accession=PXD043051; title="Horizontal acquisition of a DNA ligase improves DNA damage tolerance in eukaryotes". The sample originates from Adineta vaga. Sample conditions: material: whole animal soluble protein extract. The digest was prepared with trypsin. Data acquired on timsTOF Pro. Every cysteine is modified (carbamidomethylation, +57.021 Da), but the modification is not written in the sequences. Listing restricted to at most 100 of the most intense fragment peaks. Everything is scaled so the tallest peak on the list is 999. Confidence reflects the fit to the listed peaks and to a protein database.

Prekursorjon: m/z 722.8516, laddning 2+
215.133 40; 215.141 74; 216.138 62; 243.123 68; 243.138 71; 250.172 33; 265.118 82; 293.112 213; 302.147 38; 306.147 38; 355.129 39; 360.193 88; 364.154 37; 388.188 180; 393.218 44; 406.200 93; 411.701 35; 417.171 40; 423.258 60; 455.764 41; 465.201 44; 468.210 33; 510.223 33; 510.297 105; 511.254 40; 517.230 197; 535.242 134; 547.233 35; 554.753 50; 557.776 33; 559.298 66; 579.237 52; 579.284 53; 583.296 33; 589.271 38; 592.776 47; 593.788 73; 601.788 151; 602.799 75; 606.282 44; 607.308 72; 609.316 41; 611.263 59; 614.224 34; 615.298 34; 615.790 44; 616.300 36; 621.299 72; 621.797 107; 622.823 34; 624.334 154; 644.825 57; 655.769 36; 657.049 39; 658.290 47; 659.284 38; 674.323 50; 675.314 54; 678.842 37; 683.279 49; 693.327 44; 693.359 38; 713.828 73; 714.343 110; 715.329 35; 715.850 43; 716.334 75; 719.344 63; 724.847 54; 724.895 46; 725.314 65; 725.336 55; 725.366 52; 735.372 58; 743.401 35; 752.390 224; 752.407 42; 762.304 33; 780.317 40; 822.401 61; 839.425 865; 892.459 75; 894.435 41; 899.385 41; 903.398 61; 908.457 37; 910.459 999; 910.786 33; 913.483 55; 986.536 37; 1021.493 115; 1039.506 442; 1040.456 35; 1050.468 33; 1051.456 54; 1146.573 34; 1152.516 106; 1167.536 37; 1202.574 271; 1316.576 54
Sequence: ELYEASQNSYLK
Assignment confidence: 99%
Mods: none | Elemental formula: C64H97N15O23 | Calculated monoisotopic mass: 1443.6882 Da | Explained intensity: 59% | Measured neutral mass: 1443.689 Da | Stretches of unproven order: E1-L2, Y10-K12
Assigned peaks: 423.258 is y3 | 510.297 is y4 | 624.334 is y5 | 752.390 is y6 | 839.425 is y7 | 910.459 is y8 | 1039.506 is y9 | 1202.574 is y10 | 601.788 is y10^2 | 243.138 is b2 | 406.200 is b3 | 535.242 is b4 | 606.282 is b5 | 607.308 is y5-NH3 | 735.372 is y6-NH3 | 822.401 is y7-NH3 | 411.701 is y7-NH3^2 | 892.459 is y8-H2O | 1021.493 is y9-H2O | 511.254 is y9-H2O^2 | 592.776 is y10-H2O^2 | 388.188 is b3-H2O | 517.230 is b4-H2O | 215.141 is a2 | 714.343 is precursor-NH3^2 | 265.118 is internal-YE-CO | 293.112 is internal-YE | 417.171 is internal-SQNS
Probable co-eluting peptide: KYTFNDDWTPR [z=2] - 559.298 is y4 | 674.323 is y5 | 903.398 is y7 | 1050.468 is y8